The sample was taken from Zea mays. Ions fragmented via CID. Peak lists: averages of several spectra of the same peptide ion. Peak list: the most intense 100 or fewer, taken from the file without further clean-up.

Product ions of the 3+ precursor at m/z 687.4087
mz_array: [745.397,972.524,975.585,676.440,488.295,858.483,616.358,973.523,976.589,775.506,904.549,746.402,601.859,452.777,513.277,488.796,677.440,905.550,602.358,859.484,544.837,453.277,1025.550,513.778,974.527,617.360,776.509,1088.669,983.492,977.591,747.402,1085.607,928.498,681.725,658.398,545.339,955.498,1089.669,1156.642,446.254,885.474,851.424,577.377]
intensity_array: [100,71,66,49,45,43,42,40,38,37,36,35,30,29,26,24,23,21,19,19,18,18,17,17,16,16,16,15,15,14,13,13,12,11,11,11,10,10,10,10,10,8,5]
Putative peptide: VPRPILVEAINIEGLALDK, near certain
Molecular formula: C94H162N24O27
Theoretical neutral mass: 2059.2041 Da
Share of listed intensity explained: 90%
Cleavages seen: 9 of 18
Order not shown by the fragments: V1-L6, G14-L15, A16-K19
Explained peaks: 446.25 -> y4, 452.78 -> b8++, 453.28 -> b8++ 13C, 488.30 -> b9++, 488.80 -> b9++ 13C, 544.84 -> b10++, 545.34 -> b10++ 13C, 577.38 -> internal PRPIL, 601.86 -> b11++, 602.36 -> b11++ 13C, 616.36 -> y6, 617.36 -> y6 13C, 658.40 -> b12++, 676.44 -> b6, 677.44 -> b6 13C, 681.73 -> prec-NH3+++, 745.40 -> y7, 746.40 -> y7 13C, 747.40 -> y7 13C2, 775.51 -> b7, 776.51 -> b7 13C, 858.48 -> y8, 859.48 -> y8 13C, 904.55 -> b8, 905.55 -> b8 13C, 955.50 -> y9-NH3, 972.52 -> y9, 973.52 -> y9 13C, 974.53 -> y9 13C2, 975.59 -> b9, 976.59 -> b9 13C, 977.59 -> b9 13C2, 1085.61 -> y10, 1088.67 -> b10, 1089.67 -> b10 13C, 1156.64 -> y11